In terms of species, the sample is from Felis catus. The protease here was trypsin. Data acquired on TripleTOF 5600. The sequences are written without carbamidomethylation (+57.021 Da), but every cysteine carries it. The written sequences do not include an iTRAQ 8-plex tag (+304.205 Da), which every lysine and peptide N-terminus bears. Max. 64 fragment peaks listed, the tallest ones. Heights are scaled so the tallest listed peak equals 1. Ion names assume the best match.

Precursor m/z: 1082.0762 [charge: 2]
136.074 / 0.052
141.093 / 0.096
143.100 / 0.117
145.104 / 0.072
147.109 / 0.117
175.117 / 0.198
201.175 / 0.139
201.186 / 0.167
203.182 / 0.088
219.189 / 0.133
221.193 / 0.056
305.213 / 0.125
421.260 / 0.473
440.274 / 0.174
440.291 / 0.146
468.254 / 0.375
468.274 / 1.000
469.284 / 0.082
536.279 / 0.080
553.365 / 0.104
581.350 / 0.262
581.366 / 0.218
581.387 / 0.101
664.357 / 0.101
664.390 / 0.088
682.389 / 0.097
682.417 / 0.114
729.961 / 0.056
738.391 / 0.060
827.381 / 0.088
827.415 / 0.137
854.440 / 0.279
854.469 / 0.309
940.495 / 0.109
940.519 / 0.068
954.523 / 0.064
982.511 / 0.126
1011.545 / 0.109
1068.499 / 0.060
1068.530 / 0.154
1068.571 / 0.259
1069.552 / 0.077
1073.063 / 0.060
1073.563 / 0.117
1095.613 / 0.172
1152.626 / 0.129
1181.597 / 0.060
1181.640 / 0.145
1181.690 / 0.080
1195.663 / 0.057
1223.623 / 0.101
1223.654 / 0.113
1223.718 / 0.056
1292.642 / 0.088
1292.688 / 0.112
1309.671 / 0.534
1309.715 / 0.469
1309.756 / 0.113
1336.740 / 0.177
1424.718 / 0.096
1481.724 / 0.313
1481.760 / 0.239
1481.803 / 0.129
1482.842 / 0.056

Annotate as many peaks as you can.
y1 +R 175.117, y3 +FV 421.260, y4 +D 536.279, y6 +YQ 827.415, y7 +L 940.495, y8 +A 1011.545, y9 +G 1068.530, y10 +L 1181.640, y11 +Q 1309.671, y12 +D 1424.718, y13 +G 1481.724, b1 +Y 468.274, b2 +I 581.366, b3 +T 682.417, b5 +GD 854.469, b6 +Q 982.511, b7 +L 1095.613, b8 +G 1152.626, b9 +A 1223.654, b10 +L 1336.740, y11-NH3 1292.642, b3-H2O 664.390, b11-H2O 1481.803, a1 440.274, a2 553.365, a6 954.523, a9 1195.663, precursor-H2O^2 1073.063, precursor-NH3^2 1073.563, Imm-Y 136.074, intact tag 305.213

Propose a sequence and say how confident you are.
YITGDQLGALYQDFVR
Match confidence: 99%